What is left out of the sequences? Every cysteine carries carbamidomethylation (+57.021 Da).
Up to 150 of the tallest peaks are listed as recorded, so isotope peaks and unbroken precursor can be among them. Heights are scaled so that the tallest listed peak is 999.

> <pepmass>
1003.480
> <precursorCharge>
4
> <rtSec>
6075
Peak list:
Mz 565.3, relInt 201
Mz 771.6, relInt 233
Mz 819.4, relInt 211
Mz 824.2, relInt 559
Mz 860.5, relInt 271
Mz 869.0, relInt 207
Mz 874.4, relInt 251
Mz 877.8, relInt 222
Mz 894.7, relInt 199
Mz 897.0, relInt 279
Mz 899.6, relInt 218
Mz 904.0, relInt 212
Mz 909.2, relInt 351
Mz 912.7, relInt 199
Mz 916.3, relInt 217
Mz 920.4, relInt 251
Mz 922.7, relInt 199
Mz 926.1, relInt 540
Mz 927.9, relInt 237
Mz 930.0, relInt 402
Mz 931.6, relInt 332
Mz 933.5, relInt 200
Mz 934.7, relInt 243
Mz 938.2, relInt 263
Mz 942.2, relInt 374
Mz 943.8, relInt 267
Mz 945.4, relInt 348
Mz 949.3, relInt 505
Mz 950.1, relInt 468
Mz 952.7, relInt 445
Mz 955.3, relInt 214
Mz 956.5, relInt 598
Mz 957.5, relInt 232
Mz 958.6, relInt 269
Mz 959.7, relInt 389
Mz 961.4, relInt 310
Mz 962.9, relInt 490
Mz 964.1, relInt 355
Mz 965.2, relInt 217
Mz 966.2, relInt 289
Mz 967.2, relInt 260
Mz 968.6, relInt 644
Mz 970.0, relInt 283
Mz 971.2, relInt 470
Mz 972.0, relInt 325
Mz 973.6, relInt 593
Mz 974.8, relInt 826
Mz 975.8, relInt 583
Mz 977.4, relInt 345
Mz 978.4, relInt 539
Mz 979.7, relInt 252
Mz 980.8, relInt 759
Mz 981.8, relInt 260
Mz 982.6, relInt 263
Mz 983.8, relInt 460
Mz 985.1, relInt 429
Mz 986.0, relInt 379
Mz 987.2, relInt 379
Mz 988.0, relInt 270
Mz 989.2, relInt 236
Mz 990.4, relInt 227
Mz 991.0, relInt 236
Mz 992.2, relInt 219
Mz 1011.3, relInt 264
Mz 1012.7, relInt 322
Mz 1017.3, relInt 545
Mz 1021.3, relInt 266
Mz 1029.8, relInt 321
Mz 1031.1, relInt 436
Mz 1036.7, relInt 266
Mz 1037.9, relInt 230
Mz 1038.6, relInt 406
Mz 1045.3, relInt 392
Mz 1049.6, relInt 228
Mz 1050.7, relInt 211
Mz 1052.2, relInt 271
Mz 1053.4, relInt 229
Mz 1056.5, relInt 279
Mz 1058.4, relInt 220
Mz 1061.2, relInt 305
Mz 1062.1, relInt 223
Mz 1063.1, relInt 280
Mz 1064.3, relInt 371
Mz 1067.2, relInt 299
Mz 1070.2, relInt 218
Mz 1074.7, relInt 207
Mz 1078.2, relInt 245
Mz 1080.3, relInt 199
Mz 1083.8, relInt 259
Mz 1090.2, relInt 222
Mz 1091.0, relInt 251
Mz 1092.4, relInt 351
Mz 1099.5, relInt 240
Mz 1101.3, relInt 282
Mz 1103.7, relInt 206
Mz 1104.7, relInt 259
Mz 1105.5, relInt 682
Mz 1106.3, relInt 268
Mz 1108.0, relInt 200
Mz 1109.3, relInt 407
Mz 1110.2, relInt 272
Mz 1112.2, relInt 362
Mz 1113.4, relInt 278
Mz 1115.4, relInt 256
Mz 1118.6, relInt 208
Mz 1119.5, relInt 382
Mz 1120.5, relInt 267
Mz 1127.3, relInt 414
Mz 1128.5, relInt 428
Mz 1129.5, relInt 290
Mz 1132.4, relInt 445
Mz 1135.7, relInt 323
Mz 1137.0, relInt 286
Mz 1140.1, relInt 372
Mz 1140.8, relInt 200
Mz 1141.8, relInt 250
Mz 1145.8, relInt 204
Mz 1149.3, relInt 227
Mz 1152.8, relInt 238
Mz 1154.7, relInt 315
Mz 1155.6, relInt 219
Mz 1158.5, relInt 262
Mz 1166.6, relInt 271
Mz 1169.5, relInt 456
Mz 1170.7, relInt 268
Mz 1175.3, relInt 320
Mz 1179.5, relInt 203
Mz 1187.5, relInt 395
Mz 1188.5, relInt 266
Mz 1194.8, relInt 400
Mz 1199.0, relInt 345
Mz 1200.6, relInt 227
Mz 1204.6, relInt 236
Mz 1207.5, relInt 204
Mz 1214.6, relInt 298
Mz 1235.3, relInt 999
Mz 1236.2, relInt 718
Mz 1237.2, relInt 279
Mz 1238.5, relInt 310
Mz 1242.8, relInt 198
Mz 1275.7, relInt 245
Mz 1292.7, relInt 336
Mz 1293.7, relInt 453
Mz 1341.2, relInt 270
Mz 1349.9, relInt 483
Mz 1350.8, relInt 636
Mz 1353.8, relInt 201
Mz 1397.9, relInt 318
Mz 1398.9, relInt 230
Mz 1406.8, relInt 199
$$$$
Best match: AAICSGKVEIVAIN(deam)DPFIDLNYMVYMFQYDSTHGK
Chance of being right: 30%
Other candidates: AAICSGKVEIVAINDPFIDLNYMVYMFQ(deam)YDSTHGK 10%; AAICSGKVEIVAINDPFIDLNYMVYMFQYDSTHGK as its M+1 isotope 5%
Precursor neutral mass: 4009.891 Da
Ions assigned, taking the likeliest candidate:
916.3	b9
1056.5	y17++
1128.5	b11
1129.5	b11 13C
1235.3	y20++
1292.7	y21++
1406.8	y23++

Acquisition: The specimen is from Mus musculus. Enzyme: trypsin. MS/MS acquired on Orbitrap Fusion ETD. Fragments were measured at unit resolution, so match them within 0.5 m/z.